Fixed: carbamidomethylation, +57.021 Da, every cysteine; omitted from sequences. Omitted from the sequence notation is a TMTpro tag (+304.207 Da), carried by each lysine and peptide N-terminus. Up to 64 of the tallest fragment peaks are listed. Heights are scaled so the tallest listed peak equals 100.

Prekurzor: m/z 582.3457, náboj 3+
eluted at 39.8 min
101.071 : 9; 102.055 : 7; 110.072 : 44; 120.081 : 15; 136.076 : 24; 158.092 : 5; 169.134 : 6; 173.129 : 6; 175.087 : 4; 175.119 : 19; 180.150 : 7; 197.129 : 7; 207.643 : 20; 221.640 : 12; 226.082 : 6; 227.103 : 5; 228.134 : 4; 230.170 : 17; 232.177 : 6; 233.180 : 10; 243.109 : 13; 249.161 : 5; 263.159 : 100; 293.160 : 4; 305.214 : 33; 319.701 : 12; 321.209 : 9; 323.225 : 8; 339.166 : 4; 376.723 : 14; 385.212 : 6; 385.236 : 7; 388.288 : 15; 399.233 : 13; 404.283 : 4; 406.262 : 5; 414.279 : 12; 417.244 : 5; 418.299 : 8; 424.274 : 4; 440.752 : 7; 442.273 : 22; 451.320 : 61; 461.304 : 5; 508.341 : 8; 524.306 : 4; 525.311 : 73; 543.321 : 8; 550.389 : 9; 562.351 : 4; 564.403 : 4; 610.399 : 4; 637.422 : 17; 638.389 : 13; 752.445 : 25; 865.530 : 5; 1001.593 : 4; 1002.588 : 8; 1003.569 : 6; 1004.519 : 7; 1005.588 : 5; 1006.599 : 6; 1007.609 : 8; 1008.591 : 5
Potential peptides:
#1 HT(-h2o)LNQIDSVK, fairly high
Precursor mass error: +1.4 ppm
Intensity explained: 60%
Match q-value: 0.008
Taxon: Bos taurus
Order taken from the database: I6-D7
Peak annotations: Imm-Q at 101.071, Imm-H at 110.072, T(-h2o)L-CO internal at 169.134, T(-h2o)L internal at 197.129, b1 2+ at 221.640, LN internal at 228.134, NQ internal at 243.109, b2 2+ at 263.159, cleaved tag at 305.214, b3 2+ at 319.701, b4 2+ at 376.723, a1 at 414.279, b5 2+ at 440.752, b1 at 442.273, y1 at 451.320, b2 at 525.311, y2 at 550.389, a3 at 610.399, y3 at 637.422, b3 at 638.389, b4 at 752.445, y5 at 865.530

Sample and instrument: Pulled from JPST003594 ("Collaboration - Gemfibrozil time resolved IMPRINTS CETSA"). Origin (species): Homo sapiens. The digest was prepared with trypsin. Acquired on Q Exactive with HCD.